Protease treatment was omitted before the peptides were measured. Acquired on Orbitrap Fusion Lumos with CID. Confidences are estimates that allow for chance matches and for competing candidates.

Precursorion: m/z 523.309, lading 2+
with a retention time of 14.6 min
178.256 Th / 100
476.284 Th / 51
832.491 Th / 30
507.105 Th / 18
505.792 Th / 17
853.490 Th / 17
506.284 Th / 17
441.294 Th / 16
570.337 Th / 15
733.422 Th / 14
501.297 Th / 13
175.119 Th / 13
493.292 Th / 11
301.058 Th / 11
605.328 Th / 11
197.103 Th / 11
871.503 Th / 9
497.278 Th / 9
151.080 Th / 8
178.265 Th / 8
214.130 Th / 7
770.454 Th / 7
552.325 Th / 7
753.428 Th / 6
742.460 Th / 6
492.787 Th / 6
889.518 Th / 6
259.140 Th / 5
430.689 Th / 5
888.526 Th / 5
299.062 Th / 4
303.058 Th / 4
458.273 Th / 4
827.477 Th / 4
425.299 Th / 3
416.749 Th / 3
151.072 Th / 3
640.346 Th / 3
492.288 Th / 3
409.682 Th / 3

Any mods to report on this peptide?
No, none.

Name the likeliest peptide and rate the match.
GRVKESITR
P(correct): 99%

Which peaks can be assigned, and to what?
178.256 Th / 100 [?]
476.284 Th / 51 [y4]
832.491 Th / 30 [y7]
507.105 Th / 18 [?]
505.792 Th / 17 [?]
853.490 Th / 17 [b8-H2O]
506.284 Th / 17 [?]
441.294 Th / 16 [b4]
570.337 Th / 15 [b5]
733.422 Th / 14 [y6]
501.297 Th / 13 [?]
175.119 Th / 13 [y1]
493.292 Th / 11 [?]
301.058 Th / 11 [?]
605.328 Th / 11 [y5]
197.103 Th / 11 [b2-NH3]
871.503 Th / 9 [b8]
497.278 Th / 9 [?]
151.080 Th / 8 [?]
178.265 Th / 8 [?]
214.130 Th / 7 [b2]
770.454 Th / 7 [b7]
552.325 Th / 7 [b5-H2O]
753.428 Th / 6 [b7-NH3]
742.460 Th / 6 [a7]
492.787 Th / 6 [?]
889.518 Th / 6 [?]
259.140 Th / 5 [y2-NH3]
430.689 Th / 5 [?]
888.526 Th / 5 [?]
299.062 Th / 4 [?]
303.058 Th / 4 [?]
458.273 Th / 4 [y4-H2O]
827.477 Th / 4 [?]
425.299 Th / 3 [?]
416.749 Th / 3 [y7++]
151.072 Th / 3 [?]
640.346 Th / 3 [b6-NH3]
492.288 Th / 3 [?]
409.682 Th / 3 [?]